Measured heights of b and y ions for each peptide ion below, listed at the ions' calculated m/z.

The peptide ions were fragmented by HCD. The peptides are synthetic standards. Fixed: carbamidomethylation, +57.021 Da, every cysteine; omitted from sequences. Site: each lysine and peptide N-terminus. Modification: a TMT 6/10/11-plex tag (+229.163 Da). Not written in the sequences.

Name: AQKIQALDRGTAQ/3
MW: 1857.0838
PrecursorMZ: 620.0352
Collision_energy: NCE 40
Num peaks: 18
147.076 100 y1+
218.114 26 y2+
301.207 44 b1+
393.766 59 b3++
429.266 33 b2+
450.308 44 b4++
514.337 70 b5++
532.284 70 y5+
549.855 52 b6++
606.397 26 b7++
647.311 11 y6+
663.911 93 b8++
715.420 26 y11++
760.395 15 y7+
779.449 37 y12++
831.432 26 y8+
959.490 26 y9+
1072.575 22 y10+

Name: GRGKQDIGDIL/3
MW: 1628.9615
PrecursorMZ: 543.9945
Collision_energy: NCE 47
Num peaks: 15
132.102 73 y1+
222.150 20 b2++
245.186 13 y2+
287.192 20 b1+
429.290 40 b4++
443.293 13 b2+
493.319 13 b5++
500.314 27 b3+
530.318 13 y5+
550.832 100 b6++
565.835 7 y8++
635.885 20 b8++
645.345 3 y6+
672.396 7 y10++
693.399 43 b9++

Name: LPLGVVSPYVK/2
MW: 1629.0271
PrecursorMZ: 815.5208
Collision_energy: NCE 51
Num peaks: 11
343.254 100 b1+
376.276 62 y1+
440.307 14 b2+
475.344 32 y2+
553.391 13 b3+
610.413 42 b4+
638.407 10 y3+
709.481 12 b5+
735.460 21 y4+
808.549 3 b6+
822.492 6 y5+

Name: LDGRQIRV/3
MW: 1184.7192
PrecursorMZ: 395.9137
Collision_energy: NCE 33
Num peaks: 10
118.086 1 y1+
274.187 4 y2+
336.206 7 b4++
343.254 8 b1+
364.730 100 y6++
387.271 5 y3+
400.235 7 b5++
422.243 2 y7++
456.777 5 b6++
458.281 69 b2+

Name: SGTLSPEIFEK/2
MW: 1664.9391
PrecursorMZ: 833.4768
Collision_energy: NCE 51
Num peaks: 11
317.202 43 b1+
374.224 57 b2+
376.276 26 y1+
475.271 100 b3+
505.318 9 y2+
588.355 32 b4+
652.387 8 y3+
675.387 24 b5+
765.471 2 y4+
772.440 1 b6+
901.483 6 b7+

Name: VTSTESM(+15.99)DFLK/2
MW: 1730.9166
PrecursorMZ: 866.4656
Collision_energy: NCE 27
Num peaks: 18
329.239 71 b1+
376.276 73 y1+
430.286 28 b2+
489.360 20 y2+
517.318 15 b3+
618.366 15 b4+
636.428 100 y3+
747.409 40 b5+
751.455 12 y4+
898.491 6 y5+
985.523 19 y6+
1096.503 49 b8+
1114.565 5 y7+
1215.613 6 y8+
1243.571 4 b9+
1302.645 12 y9+
1356.655 15 b10+
1403.693 27 y10+

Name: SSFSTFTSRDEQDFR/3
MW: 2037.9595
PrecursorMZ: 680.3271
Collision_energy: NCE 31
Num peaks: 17
175.119 7 y1+
317.202 2 b1+
322.187 100 y2+
404.234 2 b2+
551.303 2 b3+
565.273 2 y4+
615.819 2 b9++
638.335 2 b4+
673.333 5 b10++
694.315 3 y5+
737.854 3 b11++
739.382 4 b5+
801.883 2 b12++
809.342 1 y6+
859.397 52 b13++
886.451 1 b6+
932.931 1 b14++

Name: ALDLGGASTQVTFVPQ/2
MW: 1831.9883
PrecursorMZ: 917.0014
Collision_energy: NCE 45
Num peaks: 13
147.076 53 y1+
244.129 100 y2+
301.207 28 b1+
343.198 1 y3+
414.291 18 b2+
529.318 95 b3+
642.402 21 b4+
699.424 22 b5+
756.445 56 b6+
827.482 25 b7+
914.514 11 b8+
1015.562 4 b9+
1143.621 4 b10+

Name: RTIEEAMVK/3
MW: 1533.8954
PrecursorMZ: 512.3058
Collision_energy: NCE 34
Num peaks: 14
244.163 7 b2++
365.226 35 b4++
376.276 100 y1+
429.748 54 b5++
465.266 60 b6++
475.344 81 y2+
530.787 46 b7++
580.321 17 b8++
606.385 32 y3+
677.422 27 y4+
806.464 8 y5+
858.488 10 b5+
929.525 10 b6+
1060.566 7 b7+